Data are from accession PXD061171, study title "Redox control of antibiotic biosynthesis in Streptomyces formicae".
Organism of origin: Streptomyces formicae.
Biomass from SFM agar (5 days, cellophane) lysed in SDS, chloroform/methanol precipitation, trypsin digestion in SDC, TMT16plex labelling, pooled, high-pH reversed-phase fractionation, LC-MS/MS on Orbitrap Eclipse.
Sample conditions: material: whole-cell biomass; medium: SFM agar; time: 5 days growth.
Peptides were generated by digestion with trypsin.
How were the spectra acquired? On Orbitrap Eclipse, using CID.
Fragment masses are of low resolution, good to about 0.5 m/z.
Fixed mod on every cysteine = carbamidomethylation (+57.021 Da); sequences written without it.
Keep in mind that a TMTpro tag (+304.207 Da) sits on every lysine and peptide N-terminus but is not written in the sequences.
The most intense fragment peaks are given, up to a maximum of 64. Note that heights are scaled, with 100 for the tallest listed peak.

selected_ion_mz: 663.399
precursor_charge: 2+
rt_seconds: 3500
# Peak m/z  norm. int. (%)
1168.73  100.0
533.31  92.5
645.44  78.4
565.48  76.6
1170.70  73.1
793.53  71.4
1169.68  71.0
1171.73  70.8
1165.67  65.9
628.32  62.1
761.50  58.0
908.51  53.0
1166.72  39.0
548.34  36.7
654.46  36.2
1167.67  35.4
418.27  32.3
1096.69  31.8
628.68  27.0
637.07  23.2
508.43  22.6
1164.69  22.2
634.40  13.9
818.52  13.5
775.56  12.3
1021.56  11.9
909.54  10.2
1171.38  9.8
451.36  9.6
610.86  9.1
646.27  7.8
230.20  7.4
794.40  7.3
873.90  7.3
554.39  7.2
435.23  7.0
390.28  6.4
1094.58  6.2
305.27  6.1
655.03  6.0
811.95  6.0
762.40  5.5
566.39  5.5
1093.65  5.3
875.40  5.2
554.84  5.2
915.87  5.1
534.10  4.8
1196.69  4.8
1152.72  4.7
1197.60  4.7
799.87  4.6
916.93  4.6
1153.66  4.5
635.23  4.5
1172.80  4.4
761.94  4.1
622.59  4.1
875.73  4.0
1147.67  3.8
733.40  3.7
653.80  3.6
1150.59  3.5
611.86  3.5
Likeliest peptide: LDEVGGK (confidence 95%)
Mods: only the fixed ones | Molecular formula: C46[13C]14H102N10[15N]4O18 | Monoisotopic mass: 1324.7848 Da | Backbone bonds with an ion: 5 of 6 | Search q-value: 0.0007 | Protein match: Agmatinase (KY5_2908c, A0A291Q8T0) | Position in protein: 31-37
Annotation:
a_1 390.28
b_1 418.27
y_1 451.36
y_2 508.43
b_2 533.31
y_3 565.48
y_3 M+1 566.39
a_3 634.40
precursor-H2O++ 654.46
b_4 761.50
y_5-H2O 775.56
y_5 793.53
y_5 M+1 794.40
b_5 818.52
b_6 875.40
y_6 908.51
y_6 M+1 909.54